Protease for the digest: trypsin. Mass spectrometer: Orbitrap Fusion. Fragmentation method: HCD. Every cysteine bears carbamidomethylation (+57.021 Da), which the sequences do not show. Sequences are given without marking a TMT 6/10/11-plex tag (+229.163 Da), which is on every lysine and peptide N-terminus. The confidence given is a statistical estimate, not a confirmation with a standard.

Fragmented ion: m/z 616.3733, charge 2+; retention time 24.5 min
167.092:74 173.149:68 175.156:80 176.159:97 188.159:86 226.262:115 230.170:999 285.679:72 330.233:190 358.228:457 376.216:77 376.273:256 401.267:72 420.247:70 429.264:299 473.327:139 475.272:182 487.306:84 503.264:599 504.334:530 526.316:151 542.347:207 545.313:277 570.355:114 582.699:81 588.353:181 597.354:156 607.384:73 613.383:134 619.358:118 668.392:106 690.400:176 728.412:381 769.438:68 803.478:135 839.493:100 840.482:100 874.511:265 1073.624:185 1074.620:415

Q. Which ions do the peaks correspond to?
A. y1+ +K = 376.273 | y2+ +Q = 504.334 | y3+ +D = 619.358 | y4+ +A = 690.400 | y5+ +L = 803.478 | y6+ +A = 874.511 | b1+ +Q = 358.228 | b2+ +A = 429.264 | b3+ +L = 542.347 | b4+ +A = 613.383 | b5+ +D = 728.412 | y2-NH3+ = 487.306 | a1+ = 330.233 | a2+ = 401.267 | cleaved tag = 230.170

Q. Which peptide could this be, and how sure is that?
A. QALADQK
Reliability: secure

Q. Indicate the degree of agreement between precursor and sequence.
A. The error is -1.4 ppm relative to the theoretical m/z of 616.3742.

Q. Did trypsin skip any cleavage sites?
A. None.

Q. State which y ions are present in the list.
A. y1, y2, y3, y4, y5 and y6.